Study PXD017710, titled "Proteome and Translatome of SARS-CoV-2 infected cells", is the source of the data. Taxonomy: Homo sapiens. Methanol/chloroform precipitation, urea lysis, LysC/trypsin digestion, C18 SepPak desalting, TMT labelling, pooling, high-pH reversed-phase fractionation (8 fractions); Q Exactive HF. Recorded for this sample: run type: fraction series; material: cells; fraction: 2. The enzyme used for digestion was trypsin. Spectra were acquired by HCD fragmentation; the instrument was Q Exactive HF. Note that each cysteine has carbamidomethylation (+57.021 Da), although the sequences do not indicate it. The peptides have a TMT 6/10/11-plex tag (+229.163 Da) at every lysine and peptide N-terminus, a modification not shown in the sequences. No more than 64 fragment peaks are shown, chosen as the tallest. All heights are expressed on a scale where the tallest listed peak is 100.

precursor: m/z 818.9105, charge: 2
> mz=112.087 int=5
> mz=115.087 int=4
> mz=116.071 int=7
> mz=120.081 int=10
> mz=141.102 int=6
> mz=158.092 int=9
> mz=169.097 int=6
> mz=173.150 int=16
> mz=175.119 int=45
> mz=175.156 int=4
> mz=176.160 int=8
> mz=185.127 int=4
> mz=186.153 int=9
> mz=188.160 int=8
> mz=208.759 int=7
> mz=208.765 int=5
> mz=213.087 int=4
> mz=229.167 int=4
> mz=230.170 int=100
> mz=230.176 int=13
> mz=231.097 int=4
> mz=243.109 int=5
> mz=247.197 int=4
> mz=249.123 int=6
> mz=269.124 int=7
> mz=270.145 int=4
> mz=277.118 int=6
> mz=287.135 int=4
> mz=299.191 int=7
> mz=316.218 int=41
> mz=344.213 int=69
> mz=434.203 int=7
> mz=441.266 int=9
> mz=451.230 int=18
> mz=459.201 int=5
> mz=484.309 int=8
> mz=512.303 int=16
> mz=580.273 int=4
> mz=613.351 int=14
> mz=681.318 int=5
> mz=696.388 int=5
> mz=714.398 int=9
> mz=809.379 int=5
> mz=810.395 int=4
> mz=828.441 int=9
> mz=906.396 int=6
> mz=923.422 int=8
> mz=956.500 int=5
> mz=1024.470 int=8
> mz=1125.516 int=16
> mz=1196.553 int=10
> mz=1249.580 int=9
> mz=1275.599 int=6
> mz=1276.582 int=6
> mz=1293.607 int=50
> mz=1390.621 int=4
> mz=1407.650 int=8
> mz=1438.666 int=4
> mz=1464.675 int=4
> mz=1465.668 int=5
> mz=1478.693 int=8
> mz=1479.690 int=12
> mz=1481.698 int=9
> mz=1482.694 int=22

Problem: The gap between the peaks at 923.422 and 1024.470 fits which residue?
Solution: Delta = 101.048; match: threonine (T) (residue mass 101.048).

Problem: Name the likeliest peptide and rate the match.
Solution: NPATTNQTEFER [firm]

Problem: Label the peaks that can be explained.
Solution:
230.170 whole tag
344.213 b1
1293.607 y11
175.119 y1
316.218 a1
451.230 y3
512.303 b3
1125.516 y9
613.351 b4
1196.553 y10
120.081 imm F
158.092 y1-NH3
441.266 b2
714.398 b5
828.441 b6
923.422 y7
1024.470 y8
484.309 a3
434.203 y3-NH3
277.118 internal EF
141.102 internal PA-CO
1276.582 y11-NH3
169.097 internal PA
906.396 y7-NH3
1275.599 y11-H2O
249.123 internal EF-CO
956.500 b7
681.318 y5
112.087 imm R-NH3
809.379 y6
243.109 internal NQ
696.388 b5-H2O
580.273 y4
810.395 prec-NH3^2+
270.145 internal PAT
287.135 y2-NH3
213.087 internal TE-H2O
231.097 internal TE